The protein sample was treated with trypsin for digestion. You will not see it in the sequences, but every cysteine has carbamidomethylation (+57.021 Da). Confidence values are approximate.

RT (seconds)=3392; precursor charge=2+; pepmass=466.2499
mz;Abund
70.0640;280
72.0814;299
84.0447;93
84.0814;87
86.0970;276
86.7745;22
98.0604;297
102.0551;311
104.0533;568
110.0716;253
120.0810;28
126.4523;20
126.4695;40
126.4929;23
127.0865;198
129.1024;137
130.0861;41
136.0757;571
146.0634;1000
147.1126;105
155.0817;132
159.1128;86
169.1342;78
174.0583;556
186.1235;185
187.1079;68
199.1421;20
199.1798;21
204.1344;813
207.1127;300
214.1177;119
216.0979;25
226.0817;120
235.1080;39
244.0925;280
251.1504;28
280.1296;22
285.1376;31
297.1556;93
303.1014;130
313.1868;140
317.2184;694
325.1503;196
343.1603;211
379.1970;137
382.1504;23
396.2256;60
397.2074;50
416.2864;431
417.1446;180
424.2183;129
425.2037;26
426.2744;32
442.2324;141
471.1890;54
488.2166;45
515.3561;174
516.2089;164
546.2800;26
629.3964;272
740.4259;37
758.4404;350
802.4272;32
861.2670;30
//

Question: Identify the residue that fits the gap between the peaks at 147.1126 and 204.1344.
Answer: gap=57.0218; residue=glycine (G); residue mass=57.0215

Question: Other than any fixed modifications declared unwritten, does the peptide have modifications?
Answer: Yes - acetylation on the N-terminus.

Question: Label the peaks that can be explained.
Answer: 147.11 = y1, 204.13 = y2, 317.22 = y3, 416.29 = y4, 515.36 = y5, 629.40 = y6, 758.44 = y7, 174.06 = b1, 303.10 = b2, 417.14 = b3, 516.21 = b4, 129.10 = y1-18, 130.09 = y1-17, 186.12 = y2-18, 187.11 = y2-17, 740.43 = y7-18, 146.06 = a1, 488.22 = a4, 199.14 = VV internal, 214.12 = NV internal, 216.10 = EN-28 internal, 226.08 = EN-18 internal, 244.09 = EN internal, 313.19 = NVV internal, 325.15 = ENV-18 internal, 343.16 = ENV internal, 426.27 = NVVI internal, 442.23 = ENVV internal, 72.08 = immonium V, 84.04 = immonium E-18, 84.08 = immonium K-17, 86.10 = immonium L/I, 102.06 = immonium E, 104.05 = immonium M

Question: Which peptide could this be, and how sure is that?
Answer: (+42.01)-MENVVIGK
Estimated confidence: 0.99

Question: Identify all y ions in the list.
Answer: y1, y2, y3, y4, y5, y6 and y7.

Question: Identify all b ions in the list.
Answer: b1, b2, b3 and b4.

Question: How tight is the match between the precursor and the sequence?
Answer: Theory gives m/z 466.2495; the error is then +0.9 ppm.

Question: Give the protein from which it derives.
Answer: Uncharacterized protein (SMACR_00141, A0A8S8ZJ23), residues 1 to 8.